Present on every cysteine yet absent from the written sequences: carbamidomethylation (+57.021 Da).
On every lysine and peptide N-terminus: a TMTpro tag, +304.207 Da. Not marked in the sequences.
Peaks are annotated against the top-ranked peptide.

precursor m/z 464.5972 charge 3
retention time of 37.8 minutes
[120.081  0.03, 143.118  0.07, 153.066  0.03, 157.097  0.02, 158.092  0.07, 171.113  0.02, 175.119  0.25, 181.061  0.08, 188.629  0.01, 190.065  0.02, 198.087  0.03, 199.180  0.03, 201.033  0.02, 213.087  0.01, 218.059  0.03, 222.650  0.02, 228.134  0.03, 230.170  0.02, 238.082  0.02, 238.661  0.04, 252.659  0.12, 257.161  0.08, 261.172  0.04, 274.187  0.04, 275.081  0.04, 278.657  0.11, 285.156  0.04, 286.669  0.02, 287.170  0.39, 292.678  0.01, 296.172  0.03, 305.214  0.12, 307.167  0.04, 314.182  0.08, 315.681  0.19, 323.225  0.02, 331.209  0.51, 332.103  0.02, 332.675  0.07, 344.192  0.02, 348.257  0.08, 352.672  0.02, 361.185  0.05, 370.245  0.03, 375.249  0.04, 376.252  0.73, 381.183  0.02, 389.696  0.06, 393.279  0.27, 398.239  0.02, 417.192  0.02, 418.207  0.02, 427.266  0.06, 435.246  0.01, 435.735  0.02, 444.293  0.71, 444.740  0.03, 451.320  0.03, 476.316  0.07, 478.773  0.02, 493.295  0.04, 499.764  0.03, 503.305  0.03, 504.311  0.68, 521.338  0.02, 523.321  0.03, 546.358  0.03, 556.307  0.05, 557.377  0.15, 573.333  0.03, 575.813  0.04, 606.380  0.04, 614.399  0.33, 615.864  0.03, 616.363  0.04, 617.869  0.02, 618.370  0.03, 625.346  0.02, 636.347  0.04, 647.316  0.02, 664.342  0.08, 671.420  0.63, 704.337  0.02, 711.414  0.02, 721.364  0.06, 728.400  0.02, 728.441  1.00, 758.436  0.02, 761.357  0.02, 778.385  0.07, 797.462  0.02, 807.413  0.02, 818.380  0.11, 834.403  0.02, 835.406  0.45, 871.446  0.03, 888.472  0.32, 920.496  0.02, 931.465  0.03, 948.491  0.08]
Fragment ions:
* 175.119 = y(1)
* 274.187 = y(2)
* 331.209 = y(3)
* 444.293 = y(4)
* 222.650 = y(4)^2+
* 557.377 = y(5)
* 614.399 = y(6)
* 671.420 = y(7)
* 728.441 = y(8)
* 888.472 = y(9)
* 444.740 = y(9)^2+
* 376.252 = b(1)
* 504.311 = b(2)
* 664.342 = b(3)
* 721.364 = b(4)
* 778.385 = b(5)
* 835.406 = b(6)
* 948.491 = b(7)
* 158.092 = y(1)-17
* 257.161 = y(2)-17
* 314.182 = y(3)-17
* 427.266 = y(4)-17
* 711.414 = y(8)-17
* 871.446 = y(9)-17
* 647.316 = b(3)-17
* 704.337 = b(4)-17
* 761.357 = b(5)-17
* 818.380 = b(6)-17
* 931.465 = b(7)-17
* 348.257 = a(1)
* 476.316 = a(2)
* 636.347 = a(3)
* 807.413 = a(6)
* 920.496 = a(7)
* 143.118 = int(GL-28)
* 157.097 = int(GV)
* 171.113 = int(GL)
* 190.065 = int(CG-28)
* 218.059 = int(CG)
* 228.134 = int(GGL)
* 275.081 = int(CGG)
* 285.156 = int(GGGL)
* 332.103 = int(CGGG)
* 305.214 = whole tag
Candidate: AQCGGGLLGVR (confidence 99%)
PTMs: only the fixed ones
Calculated monoisotopic mass: 1390.7676 Da
Intensity explained: 74%
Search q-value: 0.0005
Species: Mus musculus
Precursor neutral mass: 1390.770 Da
Residues whose order the peaks leave open: none

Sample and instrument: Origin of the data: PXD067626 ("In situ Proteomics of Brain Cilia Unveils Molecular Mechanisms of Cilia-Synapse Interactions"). The origin of the sample is Mus musculus. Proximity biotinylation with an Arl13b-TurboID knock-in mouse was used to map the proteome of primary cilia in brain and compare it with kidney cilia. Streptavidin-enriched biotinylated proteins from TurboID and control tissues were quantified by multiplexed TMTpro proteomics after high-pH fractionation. Conditions of this sample: extract: streptavidin-enriched biotinylated proteins; fraction: fraction 9. Proteins were subjected to digestion with trypsin. For these spectra the fragmentation method was HCD.